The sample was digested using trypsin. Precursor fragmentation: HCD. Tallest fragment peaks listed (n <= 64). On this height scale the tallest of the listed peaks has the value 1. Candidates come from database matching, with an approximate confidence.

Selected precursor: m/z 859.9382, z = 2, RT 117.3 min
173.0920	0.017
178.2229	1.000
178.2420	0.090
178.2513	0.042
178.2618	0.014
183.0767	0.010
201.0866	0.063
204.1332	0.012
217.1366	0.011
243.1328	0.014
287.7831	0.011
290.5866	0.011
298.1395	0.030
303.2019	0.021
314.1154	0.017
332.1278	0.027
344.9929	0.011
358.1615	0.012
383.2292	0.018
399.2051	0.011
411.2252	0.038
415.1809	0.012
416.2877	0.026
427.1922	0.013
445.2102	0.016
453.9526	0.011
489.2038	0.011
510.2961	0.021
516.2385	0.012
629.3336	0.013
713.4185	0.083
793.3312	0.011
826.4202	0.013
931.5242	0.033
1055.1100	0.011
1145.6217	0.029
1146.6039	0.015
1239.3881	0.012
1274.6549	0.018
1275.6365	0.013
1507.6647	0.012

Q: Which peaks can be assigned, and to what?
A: y2 204.1332, y3 303.2019, y4 416.2877, y7 713.4185, y9 931.5242, y11 1145.6217, y12 1274.6549, b2 201.0866, b3 332.1278, b4 445.2102, b2-H2O 183.0767, b3-H2O 314.1154, a2 173.0920, int. PAE 298.1395, int. LED 358.1615, int. PAEI 411.2252, int. EDVA 415.1809, int. MLED 489.2038

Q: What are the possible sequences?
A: EAMLEDVAFPAEIVGK (99%)

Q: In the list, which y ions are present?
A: y2, y3, y4, y7, y9, y11 and y12.